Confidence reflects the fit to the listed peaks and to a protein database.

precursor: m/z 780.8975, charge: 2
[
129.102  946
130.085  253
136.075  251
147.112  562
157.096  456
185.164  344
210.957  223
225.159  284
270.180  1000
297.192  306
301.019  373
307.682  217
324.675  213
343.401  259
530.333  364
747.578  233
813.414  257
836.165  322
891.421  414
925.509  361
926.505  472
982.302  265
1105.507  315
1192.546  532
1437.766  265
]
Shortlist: {"GVLVSDVMDDSPAKK": 0.99}
Error: -3.9 ppm
Matched intensity: 54%
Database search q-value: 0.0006
Protein: Putative periplasmic serine endoprotease DegP-like (NITMOv2_3472, A0A0K2GG75)
Position in protein: 330-344
Taxon: Nitrospira moscoviensis
Precursor neutral mass: 1559.780 Da
Residues the ladder does not order: G1-V2, D6-V7, M8-D10, S11-K14
Assignments:
| m/z | ion |
|---|---|
| 129.102 | a2 |
| 130.085 | y1-NH3 |
| 147.112 | y1 |
| 157.096 | b2 |
| 270.180 | b3 |
| 297.192 | int PAK |
| 530.333 | y5 |
| 891.421 | y8 |
| 1105.507 | y10 |
| 1192.546 | y11 |

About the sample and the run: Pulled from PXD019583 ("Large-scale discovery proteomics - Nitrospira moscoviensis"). Taxon: Nitrospira moscoviensis. Conditions of this sample: run type: fraction series; strain: M-1; genome: NZ_CP011801.1; material: cells; medium: NOB mineral salts medium with nitrite; setting: membrane bioreactor, steady state; extract: soluble protein fraction, high pH reversed-phase fractionated; fraction: high pH fraction 3. The protease used was trypsin. Source instrument: Q Exactive.